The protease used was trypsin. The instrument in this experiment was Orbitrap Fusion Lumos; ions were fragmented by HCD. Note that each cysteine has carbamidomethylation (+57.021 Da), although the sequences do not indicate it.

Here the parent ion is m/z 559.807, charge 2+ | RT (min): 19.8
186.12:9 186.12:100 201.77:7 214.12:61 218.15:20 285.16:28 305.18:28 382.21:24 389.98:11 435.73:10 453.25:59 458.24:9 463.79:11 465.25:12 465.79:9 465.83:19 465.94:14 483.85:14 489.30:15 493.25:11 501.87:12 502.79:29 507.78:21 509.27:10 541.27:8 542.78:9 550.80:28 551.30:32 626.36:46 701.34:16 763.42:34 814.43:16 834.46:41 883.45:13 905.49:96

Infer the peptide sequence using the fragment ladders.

Given a precursor m/z of 559.807 and a charge of 2+, the neutral mass equals 1117.599 Da.

We read the y series from the C-terminus, starting from water plus a proton (19.018):
y2 218.15: +199.13 = a gap that could be A + K
y3 305.18: +87.03 = S
y5 489.30: +184.12 = a gap that could be A + L/I
y6 626.36: +137.06 = H
y7 763.42: +137.06 = H
y8 834.46: +71.04 = A
y9 905.49: +71.03 = A
From the final y ion to the full peptide (MH+): 213.12 = a gap that could be G + R, or N + V

b ions read from the N-terminal end; the starting point is a proton (1.007):
b2 214.12: +213.11 = a gap that could be G + R, or N + V
b3 285.16: +71.04 = A
b5 493.25: +208.09 = a gap that could be A + H
b7 701.34: +208.09 = a gap that could be A + H
b8 814.43: +113.09 = L/I
Gap between the last b ion and the whole peptide (MH+, less water): 286.17 = a stretch that the mass alone does not identify

Joining the ladders at b 701.34 and y 489.30: 71.03 = A

So far the sequence reads <gap 213.11>AAHHALS<gap 199.13>, with masses in place of the unread parts. I and L are not distinguished.

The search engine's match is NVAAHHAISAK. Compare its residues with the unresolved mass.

- NV: calculated 213.111, observed 213.11
- AK: calculated 199.132, observed 199.13
Calculated mass 1117.599 Da; observed 1117.599 Da.

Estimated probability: 0.99
Labelled peaks:
218.15,y2+ +AK
305.18,y3+ +S
489.30,y5+ +AI
626.36,y6+ +H
763.42,y7+ +H
382.21,y7++
834.46,y8+ +A
905.49,y9+ +A
453.25,y9++
502.79,y10++ +V
214.12,b2+ +NV
285.16,b3+ +A
493.25,b5+ +AH
701.34,b7+ +HA
814.43,b8+ +I
883.45,b9-H2O+
186.12,a2+
465.25,a5+
550.80,precursor-H2O++
551.30,precursor-NH3++